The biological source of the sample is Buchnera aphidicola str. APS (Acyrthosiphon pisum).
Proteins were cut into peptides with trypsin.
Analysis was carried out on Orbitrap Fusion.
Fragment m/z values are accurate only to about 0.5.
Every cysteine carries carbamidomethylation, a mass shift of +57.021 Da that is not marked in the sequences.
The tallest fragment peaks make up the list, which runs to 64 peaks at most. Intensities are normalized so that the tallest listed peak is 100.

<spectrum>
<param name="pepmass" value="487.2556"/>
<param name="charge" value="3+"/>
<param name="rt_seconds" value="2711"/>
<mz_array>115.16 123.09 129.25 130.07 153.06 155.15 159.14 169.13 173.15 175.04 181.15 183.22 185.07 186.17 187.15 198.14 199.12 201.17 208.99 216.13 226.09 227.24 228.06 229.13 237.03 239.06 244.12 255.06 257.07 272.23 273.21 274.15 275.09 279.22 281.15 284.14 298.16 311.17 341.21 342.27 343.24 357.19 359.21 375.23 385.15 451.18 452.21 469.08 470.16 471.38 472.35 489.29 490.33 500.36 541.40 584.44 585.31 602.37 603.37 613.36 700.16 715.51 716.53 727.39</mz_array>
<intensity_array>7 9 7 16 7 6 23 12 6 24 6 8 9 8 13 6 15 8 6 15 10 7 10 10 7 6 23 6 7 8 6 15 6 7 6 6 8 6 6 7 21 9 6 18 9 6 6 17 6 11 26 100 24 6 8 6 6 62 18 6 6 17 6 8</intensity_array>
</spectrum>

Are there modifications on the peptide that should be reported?
No, there is none to report.

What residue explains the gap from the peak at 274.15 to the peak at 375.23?
The two peaks differ by 101.08; this matches threonine (T), residue mass 101.05.

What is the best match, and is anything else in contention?
NEVESWLINTVR
Confidence in the match: high

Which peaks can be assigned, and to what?
y4 489.29
y5 602.37
b4 or y4-NH3 472.35
y1 175.04
y4 M+1 490.33
b2 244.12
imm. W 159.14
b3 343.24
y3 375.23
y5 M+1 603.37
y6 715.51
a2 216.13
y2 274.15
b2-H2O 226.09
y3-H2O 357.19
y6 M+1 716.53

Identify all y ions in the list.
y1, y2, y3, y4, y5 and y6.

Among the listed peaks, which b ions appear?
b2 and b3.